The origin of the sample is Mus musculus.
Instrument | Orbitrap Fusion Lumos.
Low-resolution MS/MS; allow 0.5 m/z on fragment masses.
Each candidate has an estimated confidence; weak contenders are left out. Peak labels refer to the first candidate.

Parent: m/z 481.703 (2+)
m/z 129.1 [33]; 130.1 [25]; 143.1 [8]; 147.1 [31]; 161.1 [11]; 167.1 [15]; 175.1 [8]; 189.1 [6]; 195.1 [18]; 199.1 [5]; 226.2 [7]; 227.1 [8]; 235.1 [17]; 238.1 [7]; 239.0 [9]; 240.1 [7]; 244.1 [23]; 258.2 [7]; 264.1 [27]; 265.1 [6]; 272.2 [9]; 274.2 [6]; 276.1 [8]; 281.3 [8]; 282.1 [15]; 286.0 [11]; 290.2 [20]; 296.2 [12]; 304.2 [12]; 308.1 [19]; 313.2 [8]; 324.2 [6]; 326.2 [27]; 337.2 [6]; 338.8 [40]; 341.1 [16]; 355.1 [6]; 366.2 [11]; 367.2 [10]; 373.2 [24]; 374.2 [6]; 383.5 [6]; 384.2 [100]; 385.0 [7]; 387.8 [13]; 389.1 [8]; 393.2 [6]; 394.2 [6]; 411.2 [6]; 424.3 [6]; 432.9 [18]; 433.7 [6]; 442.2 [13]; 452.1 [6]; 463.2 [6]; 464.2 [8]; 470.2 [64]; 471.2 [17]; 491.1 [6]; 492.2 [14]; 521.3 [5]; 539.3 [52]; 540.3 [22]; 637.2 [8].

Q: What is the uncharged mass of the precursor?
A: Subtract 1.00728 from the m/z and multiply the result by 2: 961.391 Da.

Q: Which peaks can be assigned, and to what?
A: 129.1 [y1-18]; 147.1 [y1]; 161.1 [a2]; 189.1 [b2]; 258.2 [y2-18]; 276.1 [y2]; 308.1 [b3-18]; 326.2 [b3]; 338.8 [y6-98^2+]; 355.1 [y3-18]; 373.2 [y3]; 374.2 [y3 M+1]; 387.8 [y6^2+]; 432.9 [p-98^2+]; 442.2 [y4-98]; 492.2 [b5-98]; 539.3 [y5-98]; 637.2 [y5]

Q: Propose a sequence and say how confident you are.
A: STHPS(ph)PEK
Certainty: confident, 99%
Next best: none found

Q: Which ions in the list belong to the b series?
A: b2 and b3.

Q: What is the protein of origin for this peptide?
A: C-Jun-amino-terminal kinase-interacting protein 3 (Mapk8ip3, Q9ESN9), residues 751 to 758.

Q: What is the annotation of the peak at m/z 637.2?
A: m/z 637.2 is identified as y5, representing the last 5 residues (PSPEK), charge 1+.

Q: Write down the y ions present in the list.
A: y1, y2, y3, y5 and y6.